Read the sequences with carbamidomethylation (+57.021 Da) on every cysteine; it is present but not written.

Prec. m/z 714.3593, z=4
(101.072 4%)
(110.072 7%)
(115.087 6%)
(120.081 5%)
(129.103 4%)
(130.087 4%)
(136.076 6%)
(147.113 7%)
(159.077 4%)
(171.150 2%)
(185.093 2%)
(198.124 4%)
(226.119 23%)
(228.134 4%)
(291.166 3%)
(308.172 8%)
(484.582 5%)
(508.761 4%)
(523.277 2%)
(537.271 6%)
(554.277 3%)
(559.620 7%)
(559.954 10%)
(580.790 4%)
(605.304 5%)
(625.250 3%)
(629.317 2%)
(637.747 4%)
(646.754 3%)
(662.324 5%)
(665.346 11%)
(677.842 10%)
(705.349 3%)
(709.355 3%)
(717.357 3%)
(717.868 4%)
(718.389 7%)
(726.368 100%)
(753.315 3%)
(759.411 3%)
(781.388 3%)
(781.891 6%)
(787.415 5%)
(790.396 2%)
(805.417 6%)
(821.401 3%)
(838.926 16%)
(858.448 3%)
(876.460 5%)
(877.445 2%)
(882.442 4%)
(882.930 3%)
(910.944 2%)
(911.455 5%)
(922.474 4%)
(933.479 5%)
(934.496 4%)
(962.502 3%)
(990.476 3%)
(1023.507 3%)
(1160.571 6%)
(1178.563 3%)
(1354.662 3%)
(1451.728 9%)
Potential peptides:
1. LGHPEALSAGTGSPQPPSFTYAQQREK - confident, 99%
Elemental formula: C125H192N36O41
Precursor mass error: +1.2 ppm
Cleavages seen: 16 of 26
Protein: Zyxin (ZYX, Q15942)
Protein's organism: Homo sapiens
Measured neutral mass: 2853.408 Da
Residues whose order the peaks leave open: L1-H3, P4-A6, S18-T20, A22-E26
Assignments:
(101.072 4%) = immonium Q
(110.072 7%) = immonium H
(115.087 6%) = unknown
(120.081 5%) = immonium F
(129.103 4%) = y1-H2O
(130.087 4%) = y1-NH3
(136.076 6%) = immonium Y
(147.113 7%) = y1
(159.077 4%) = SA internal
(171.150 2%) = unknown
(185.093 2%) = SP internal
(198.124 4%) = PQ-CO internal
(226.119 23%) = PQ internal
(228.134 4%) = unknown
(291.166 3%) = unknown
(308.172 8%) = b3
(484.582 5%) = y12^3
(508.761 4%) = b11-H2O^2
(523.277 2%) = unknown
(537.271 6%) = b12-H2O^2
(554.277 3%) = unknown
(559.620 7%) = y14^3
(559.954 10%) = y14^3+i
(580.790 4%) = b13-H2O^2
(605.304 5%) = b6
(625.250 3%) = unknown
(629.317 2%) = y10^2
(637.747 4%) = unknown
(646.754 3%) = unknown
(662.324 5%) = unknown
(665.346 11%) = unknown
(677.842 10%) = y11^2
(705.349 3%) = unknown
(709.355 3%) = unknown
(717.357 3%) = y12-H2O^2
(717.868 4%) = unknown
(718.389 7%) = b7
(726.368 100%) = y12^2
(753.315 3%) = unknown
(759.411 3%) = y6
(781.388 3%) = y13-H2O^2
(781.891 6%) = y13-NH3^2
(787.415 5%) = b8-H2O
(790.396 2%) = y13^2
(805.417 6%) = b8
(821.401 3%) = unknown
(838.926 16%) = y14^2
(858.448 3%) = b9-H2O
(876.460 5%) = b9
(877.445 2%) = unknown
(882.442 4%) = y15^2
(882.930 3%) = unknown
(910.944 2%) = y16^2
(911.455 5%) = unknown
(922.474 4%) = y7
(933.479 5%) = b10
(934.496 4%) = unknown
(962.502 3%) = unknown
(990.476 3%) = unknown
(1023.507 3%) = unknown
(1160.571 6%) = b13-H2O
(1178.563 3%) = unknown
(1354.662 3%) = y11
(1451.728 9%) = y12

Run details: Material from Homo sapiens was analysed. Conditions of this sample: method: Q Exactive, LC-MS/MS. The sample was digested using trypsin. Ions fragmented via HCD.